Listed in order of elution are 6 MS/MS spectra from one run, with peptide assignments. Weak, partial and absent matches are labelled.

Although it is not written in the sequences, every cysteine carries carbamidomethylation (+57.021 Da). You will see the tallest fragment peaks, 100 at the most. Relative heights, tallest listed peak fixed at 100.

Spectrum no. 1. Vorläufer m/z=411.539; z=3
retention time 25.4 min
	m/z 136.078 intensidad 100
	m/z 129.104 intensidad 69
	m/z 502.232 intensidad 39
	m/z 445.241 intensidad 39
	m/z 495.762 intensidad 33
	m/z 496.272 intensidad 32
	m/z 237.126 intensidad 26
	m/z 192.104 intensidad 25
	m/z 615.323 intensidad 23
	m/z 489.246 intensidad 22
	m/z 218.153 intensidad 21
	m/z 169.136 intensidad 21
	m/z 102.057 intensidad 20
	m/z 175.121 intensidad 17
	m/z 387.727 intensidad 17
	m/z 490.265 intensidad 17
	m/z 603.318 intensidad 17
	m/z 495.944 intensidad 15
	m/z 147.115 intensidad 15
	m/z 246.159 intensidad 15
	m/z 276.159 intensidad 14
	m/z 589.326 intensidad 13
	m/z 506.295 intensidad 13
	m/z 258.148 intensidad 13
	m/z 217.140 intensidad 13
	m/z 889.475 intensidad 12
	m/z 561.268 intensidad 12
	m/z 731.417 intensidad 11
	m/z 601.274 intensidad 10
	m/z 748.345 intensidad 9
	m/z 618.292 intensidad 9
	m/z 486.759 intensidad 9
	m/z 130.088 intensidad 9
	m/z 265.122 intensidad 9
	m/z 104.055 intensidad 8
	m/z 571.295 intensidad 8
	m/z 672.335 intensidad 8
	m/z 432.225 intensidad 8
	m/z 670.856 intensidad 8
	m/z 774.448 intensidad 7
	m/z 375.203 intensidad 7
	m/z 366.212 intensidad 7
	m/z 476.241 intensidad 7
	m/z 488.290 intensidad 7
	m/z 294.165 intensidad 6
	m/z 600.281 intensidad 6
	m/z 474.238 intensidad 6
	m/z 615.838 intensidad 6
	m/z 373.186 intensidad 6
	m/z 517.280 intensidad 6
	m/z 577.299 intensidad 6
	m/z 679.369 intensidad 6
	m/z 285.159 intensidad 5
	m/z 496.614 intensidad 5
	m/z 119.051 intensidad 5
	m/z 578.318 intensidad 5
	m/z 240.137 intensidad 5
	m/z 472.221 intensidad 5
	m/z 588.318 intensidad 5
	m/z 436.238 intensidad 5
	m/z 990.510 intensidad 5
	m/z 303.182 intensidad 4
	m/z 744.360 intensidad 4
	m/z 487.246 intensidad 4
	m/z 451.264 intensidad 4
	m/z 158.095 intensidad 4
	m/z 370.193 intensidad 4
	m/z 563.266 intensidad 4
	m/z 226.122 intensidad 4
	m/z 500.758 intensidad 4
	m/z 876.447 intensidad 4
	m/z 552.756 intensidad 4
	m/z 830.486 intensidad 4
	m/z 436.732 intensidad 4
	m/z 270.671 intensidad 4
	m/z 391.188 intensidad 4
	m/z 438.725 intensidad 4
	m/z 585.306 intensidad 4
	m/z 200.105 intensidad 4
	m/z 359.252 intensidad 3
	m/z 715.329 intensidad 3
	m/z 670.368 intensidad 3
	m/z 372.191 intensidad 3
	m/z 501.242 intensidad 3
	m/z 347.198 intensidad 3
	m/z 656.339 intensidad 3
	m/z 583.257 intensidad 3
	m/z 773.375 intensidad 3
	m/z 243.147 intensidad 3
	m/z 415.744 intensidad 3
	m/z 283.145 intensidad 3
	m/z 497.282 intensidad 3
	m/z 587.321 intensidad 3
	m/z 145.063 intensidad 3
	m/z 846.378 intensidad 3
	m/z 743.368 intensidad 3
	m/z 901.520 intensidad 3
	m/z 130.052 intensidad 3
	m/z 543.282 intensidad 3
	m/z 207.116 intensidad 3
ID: TRDELENEAR
ID confidence: 45%
Other candidates: SREELENEAR (confidence 40%)
More than one peptide fits the precursor and some of the fragments.
Matched peaks for the leading candidate: Imm-E 102.057; y1-NH3 158.095; y1 175.121; y2 246.159; b3 373.186; y3 375.203; y4-NH3 472.221; a4 474.238; y4 489.246; b4 502.232; a5 587.321; y5-H2O 600.281; b5 615.323; y5 618.292; b6 744.360

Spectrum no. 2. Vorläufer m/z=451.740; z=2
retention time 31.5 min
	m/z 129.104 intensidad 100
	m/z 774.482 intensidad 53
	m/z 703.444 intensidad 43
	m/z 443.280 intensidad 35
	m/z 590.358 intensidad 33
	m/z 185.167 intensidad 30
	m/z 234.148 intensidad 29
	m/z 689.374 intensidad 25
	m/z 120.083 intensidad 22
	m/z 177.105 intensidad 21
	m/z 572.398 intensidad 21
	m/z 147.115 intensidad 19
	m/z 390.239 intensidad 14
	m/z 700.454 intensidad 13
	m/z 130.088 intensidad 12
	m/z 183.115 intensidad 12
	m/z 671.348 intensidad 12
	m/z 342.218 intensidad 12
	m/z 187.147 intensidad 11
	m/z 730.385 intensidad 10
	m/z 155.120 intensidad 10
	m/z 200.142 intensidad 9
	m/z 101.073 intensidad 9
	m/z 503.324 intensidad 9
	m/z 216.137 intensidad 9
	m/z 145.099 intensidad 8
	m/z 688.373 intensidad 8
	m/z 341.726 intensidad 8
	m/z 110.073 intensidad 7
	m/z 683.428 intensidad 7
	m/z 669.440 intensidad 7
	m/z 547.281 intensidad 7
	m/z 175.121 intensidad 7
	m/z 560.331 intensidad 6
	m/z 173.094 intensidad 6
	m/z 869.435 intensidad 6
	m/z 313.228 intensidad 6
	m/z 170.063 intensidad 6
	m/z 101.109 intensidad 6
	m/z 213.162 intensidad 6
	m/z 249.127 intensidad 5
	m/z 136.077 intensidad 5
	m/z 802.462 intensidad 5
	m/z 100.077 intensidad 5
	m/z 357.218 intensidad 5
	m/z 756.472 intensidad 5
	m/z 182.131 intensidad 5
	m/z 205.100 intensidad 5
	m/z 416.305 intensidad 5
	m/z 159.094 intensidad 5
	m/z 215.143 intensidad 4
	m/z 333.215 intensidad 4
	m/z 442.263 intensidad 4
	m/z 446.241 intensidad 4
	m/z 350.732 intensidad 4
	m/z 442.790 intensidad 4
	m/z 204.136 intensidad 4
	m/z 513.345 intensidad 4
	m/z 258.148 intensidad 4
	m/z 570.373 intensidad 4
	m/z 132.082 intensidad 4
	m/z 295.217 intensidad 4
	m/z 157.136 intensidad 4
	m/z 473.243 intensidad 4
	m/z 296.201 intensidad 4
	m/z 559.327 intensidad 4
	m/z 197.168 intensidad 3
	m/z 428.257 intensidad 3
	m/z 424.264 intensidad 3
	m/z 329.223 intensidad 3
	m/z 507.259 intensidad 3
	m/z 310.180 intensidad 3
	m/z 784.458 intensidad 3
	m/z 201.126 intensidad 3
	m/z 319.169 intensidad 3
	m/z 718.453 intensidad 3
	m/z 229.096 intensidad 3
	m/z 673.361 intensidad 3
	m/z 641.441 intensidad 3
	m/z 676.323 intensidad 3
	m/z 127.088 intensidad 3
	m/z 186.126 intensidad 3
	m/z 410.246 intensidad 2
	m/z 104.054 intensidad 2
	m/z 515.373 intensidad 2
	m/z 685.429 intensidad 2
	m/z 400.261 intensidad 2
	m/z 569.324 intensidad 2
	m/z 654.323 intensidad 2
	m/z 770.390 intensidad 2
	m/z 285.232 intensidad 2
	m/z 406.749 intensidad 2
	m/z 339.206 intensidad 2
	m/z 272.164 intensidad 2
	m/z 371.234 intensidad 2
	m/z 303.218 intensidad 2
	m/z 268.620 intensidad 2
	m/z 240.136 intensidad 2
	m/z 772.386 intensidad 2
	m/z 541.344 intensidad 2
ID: ATGSIYYK
ID confidence: 90%
Calculated monoisotopic mass: 901.4545 Da
Matched peaks: Imm-K 101.109; y1-H2O 129.104; y1-NH3 130.088; Imm-Y 136.077; a2 145.099; y1 147.115; b2 173.094; y2 310.180; y3 473.243; y5 673.361; y6 730.385
Probably co-isolated: KAISLGVSK, 2+, precursor 451.79. Ions: b2 200.142; y2 234.148; b3 313.228; y3 333.215; y4 390.239; b4 400.261; y5 503.324; b5 513.345; y6 590.358; b7 669.440; y7 703.444; b8 756.472; y8 774.482

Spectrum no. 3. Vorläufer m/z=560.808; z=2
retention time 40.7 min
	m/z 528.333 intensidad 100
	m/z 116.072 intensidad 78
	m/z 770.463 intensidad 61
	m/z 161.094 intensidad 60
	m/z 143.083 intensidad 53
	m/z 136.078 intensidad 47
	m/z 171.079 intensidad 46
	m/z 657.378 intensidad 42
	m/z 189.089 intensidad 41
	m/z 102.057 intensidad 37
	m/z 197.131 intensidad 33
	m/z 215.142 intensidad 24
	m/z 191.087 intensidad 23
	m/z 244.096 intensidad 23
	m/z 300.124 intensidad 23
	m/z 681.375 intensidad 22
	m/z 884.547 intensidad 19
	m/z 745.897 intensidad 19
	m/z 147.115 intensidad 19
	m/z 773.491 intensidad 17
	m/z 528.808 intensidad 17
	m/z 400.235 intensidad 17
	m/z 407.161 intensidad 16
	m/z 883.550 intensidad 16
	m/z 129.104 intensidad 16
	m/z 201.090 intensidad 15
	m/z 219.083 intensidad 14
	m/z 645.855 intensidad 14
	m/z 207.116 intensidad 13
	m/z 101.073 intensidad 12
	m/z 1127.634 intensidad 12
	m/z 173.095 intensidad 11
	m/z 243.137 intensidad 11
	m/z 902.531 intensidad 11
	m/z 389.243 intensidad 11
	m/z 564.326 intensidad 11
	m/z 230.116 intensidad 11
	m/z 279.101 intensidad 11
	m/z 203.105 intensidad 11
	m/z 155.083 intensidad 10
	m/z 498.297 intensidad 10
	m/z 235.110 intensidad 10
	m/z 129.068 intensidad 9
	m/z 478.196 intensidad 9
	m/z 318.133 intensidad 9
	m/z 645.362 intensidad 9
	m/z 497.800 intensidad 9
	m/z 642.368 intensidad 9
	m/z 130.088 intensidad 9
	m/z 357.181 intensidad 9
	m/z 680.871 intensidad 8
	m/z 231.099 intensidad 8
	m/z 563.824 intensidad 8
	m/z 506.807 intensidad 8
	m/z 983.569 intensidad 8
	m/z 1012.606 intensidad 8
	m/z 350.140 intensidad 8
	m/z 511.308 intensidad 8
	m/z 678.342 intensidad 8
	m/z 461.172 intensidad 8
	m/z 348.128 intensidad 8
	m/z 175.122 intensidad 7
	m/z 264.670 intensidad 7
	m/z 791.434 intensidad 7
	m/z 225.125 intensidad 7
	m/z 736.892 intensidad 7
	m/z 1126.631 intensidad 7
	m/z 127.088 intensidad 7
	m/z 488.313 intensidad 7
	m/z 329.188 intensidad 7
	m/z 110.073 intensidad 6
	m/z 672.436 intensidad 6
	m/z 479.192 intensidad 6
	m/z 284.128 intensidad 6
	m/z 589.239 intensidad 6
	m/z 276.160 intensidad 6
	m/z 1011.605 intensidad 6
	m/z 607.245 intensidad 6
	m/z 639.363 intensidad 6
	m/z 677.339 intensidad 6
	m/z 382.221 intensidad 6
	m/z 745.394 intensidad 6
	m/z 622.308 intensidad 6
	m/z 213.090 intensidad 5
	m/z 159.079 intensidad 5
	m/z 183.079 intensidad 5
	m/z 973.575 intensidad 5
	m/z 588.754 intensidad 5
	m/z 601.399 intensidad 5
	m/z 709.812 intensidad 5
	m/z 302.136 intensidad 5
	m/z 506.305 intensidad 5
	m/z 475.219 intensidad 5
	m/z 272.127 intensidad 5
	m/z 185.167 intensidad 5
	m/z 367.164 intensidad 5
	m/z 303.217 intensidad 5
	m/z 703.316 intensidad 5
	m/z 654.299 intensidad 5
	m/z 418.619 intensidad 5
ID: M[+15.9949]AETALVLEK
ID confidence: 90%
Calculated monoisotopic mass: 1119.5846 Da
Matched peaks: Imm-E 102.057; y1-H2O 129.104; y1-NH3 130.088; y1 147.115; b2-CH4SO 155.083; a2 191.087; b2 219.083; y2 276.160; b3-CH4SO 284.128; b3 348.128; y3 389.243; y4 488.313; parent-CH4SO²⁺ 528.808; y5 601.399; y6 672.436; y7 773.491; y8 902.531; y9 973.575

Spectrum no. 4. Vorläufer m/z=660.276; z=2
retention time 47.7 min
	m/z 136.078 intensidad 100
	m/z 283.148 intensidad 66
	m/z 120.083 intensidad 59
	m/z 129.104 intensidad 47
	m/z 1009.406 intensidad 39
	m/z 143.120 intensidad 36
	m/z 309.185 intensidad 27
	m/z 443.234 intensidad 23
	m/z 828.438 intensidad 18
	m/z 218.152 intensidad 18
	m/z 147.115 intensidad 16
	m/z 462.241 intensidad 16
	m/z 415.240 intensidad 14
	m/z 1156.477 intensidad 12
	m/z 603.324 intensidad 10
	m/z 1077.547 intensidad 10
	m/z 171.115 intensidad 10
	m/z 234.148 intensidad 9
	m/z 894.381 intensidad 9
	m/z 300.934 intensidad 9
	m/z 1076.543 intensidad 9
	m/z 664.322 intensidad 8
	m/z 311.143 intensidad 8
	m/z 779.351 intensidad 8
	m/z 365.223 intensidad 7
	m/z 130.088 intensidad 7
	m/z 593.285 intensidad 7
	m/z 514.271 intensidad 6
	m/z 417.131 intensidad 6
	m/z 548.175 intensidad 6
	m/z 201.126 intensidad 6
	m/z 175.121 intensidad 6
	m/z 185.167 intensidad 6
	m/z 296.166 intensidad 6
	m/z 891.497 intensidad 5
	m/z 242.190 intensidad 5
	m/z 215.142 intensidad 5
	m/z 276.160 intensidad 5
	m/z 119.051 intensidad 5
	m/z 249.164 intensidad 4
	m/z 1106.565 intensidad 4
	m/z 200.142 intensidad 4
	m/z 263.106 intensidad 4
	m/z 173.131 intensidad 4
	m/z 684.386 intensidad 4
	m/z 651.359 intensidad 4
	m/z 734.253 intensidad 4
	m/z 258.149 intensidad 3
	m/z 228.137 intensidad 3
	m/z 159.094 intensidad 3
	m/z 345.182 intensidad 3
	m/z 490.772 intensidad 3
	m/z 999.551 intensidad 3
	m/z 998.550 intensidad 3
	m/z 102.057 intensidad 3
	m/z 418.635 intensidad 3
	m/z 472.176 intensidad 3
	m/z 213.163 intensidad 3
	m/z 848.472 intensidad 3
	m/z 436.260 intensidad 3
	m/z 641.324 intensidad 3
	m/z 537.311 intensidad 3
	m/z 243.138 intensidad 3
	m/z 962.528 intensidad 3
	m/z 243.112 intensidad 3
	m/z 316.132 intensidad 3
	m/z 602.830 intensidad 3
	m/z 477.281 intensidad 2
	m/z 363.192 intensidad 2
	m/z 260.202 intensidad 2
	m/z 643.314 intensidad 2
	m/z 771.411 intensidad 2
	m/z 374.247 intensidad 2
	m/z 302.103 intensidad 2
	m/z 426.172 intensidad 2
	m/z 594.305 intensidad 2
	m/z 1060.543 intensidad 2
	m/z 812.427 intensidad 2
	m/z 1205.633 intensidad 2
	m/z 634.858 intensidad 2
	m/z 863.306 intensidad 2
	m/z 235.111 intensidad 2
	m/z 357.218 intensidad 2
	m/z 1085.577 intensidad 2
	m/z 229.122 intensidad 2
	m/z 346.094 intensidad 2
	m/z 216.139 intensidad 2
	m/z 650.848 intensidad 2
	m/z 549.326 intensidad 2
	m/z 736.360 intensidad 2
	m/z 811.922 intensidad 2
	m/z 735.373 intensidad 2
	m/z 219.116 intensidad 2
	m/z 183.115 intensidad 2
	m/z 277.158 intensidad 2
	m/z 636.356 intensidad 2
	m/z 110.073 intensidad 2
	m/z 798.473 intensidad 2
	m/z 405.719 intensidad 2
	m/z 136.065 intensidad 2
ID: YFDDDAMWEK
ID confidence: 99%
Calculated monoisotopic mass: 1318.5176 Da
Matched peaks: Imm-E 102.057; Imm-F 120.083; y1-H2O 129.104; y1-NH3 130.088; Imm-Y 136.078; y1 147.115; Imm-W 159.094; int FD-CO 235.111; y2-H2O 258.149; int FD 263.106; y2 276.160; a2 283.148; int DDA 302.103; b2 311.143; int WE 316.132; int DDD 346.094; int DDDA 417.131; b3 426.172; y3 462.241; y4 593.285; y5 664.322; y6 779.351; y7 894.381; y8 1009.406; y9 1156.477

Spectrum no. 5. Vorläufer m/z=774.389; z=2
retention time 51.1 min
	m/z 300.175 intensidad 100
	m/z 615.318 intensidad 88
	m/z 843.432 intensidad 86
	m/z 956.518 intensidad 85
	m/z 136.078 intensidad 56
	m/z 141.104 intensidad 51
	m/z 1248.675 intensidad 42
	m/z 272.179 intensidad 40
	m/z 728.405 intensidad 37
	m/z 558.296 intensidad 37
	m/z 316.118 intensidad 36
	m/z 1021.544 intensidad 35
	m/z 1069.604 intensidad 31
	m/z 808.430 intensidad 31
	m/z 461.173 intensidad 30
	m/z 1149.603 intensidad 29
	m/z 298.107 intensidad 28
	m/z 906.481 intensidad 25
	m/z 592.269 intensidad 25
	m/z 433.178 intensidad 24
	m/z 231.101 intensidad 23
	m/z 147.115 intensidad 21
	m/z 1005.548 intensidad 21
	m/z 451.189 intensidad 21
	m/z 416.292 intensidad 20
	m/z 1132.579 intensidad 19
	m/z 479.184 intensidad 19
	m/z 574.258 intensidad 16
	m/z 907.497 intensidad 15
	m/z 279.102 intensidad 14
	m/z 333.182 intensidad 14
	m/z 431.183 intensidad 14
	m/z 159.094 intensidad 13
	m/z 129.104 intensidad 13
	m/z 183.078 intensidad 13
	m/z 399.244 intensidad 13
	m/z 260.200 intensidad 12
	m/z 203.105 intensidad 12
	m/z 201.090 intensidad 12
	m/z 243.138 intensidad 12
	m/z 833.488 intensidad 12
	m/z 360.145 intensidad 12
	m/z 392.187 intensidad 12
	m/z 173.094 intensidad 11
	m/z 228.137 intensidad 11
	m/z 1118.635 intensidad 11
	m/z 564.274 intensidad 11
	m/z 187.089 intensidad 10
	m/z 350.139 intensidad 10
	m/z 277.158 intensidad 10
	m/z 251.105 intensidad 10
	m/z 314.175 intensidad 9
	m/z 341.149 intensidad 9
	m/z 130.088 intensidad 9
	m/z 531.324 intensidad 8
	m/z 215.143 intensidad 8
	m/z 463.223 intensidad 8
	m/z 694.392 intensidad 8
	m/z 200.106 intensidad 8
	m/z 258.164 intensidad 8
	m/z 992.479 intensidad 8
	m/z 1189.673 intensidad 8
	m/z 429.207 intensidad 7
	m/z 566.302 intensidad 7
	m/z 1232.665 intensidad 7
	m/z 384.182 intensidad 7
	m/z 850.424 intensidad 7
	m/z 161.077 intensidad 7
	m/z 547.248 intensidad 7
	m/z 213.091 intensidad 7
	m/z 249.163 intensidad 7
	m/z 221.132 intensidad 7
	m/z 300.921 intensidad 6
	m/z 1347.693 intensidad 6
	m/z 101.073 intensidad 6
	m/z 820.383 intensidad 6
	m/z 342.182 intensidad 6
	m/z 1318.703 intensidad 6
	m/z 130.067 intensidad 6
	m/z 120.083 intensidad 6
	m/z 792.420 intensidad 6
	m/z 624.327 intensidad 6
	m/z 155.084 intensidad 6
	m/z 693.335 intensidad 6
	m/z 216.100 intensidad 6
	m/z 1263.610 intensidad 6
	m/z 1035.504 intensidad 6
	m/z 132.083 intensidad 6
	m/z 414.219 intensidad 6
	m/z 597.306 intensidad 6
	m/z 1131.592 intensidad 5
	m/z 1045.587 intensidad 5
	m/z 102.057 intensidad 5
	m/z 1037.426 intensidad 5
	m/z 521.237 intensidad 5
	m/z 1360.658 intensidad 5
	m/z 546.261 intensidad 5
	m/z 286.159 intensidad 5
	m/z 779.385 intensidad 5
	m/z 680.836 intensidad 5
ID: EADYLIDIGPGAGEK
ID confidence: 90%
Calculated monoisotopic mass: 1546.7515 Da
Matched peaks: a1 102.057; y1-H2O 129.104; y1-NH3 130.088; Imm-Y 136.078; y1 147.115; int GP 155.084; a2 173.094; b2-H2O 183.078; b2 201.090; int YL-CO 249.163; int DY-CO 251.105; int YL 277.158; int DY 279.102; b3-H2O 298.107; b3 316.118; y3 333.182; int ADY 350.139; int DYL 392.187; a4 451.189; b4-H2O 461.173; int ADYL 463.223; b4 479.184; y6 558.296; a5 564.274; b5-H2O 574.258; b5 592.269; y7-H2O 597.306; y7 615.318; y8 728.405; b7 820.383; y9 843.432; y10 956.518; y11 1069.604; y12 1232.665; y13 1347.693
Probably co-isolated: IWVQNVNYDGVIK, 2+, precursor 774.42. Ions: y2 260.200; b2 300.175; b3 399.244; y4 416.292; y5 531.324; y7 808.430; y8 907.497; y9 1021.544; y10 1149.603; y11 1248.675

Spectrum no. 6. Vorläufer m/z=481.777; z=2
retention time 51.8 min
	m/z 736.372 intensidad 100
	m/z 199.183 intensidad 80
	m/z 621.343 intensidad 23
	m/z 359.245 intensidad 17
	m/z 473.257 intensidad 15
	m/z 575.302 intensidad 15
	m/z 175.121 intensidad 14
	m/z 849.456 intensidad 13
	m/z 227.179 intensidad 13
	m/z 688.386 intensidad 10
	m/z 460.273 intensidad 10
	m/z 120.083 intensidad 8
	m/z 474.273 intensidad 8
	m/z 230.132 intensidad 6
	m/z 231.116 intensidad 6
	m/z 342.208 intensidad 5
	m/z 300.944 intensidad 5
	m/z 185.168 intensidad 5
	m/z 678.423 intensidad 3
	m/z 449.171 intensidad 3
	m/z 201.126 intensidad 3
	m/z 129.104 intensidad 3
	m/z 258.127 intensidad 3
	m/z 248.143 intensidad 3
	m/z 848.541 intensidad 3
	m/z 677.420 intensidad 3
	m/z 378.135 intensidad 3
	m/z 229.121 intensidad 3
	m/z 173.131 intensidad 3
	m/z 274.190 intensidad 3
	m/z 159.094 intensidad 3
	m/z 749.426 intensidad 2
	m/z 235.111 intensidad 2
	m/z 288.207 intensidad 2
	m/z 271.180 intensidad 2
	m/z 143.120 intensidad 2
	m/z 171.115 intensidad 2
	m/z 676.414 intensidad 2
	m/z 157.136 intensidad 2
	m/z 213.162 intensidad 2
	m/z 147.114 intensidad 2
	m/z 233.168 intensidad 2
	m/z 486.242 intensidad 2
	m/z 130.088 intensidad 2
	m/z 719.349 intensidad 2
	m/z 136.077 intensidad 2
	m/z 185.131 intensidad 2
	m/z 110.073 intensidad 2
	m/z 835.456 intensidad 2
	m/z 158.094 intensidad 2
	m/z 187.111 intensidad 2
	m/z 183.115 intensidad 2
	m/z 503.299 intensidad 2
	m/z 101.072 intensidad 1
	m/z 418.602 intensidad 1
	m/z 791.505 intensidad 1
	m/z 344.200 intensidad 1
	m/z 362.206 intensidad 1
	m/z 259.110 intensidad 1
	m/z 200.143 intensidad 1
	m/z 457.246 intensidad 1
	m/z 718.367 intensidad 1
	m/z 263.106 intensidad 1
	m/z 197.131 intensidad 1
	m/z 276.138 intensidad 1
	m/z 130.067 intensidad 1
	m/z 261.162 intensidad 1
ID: LIDFDAIR
ID confidence: 99%
Calculated monoisotopic mass: 961.5233 Da
Matched peaks: Imm-F 120.083; int AI-CO 157.136; y1-NH3 158.094; y1 175.121; int AI 185.131; a2 199.183; int ID-CO 201.126; b2 227.179; int ID 229.121; int DF-CO 235.111; int DF 263.106; y2-NH3 271.180; y2 288.207; b3 342.208; y3 359.245; int DFD 378.135; int DFDA 449.171; y4-NH3 457.246; parent-NH3²⁺ 473.257; y4 474.273; y5 621.343; y6-H2O 718.367; y6-NH3 719.349; y6 736.372; y7 849.456

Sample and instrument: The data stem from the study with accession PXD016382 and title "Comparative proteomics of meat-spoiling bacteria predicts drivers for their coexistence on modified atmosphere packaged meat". Experimental condition: material: bacterial cells; medium: meat simulation medium; time: exponential growth phase. The digest was prepared with trypsin. MS/MS on Q Exactive HF-X, fragmentation by HCD.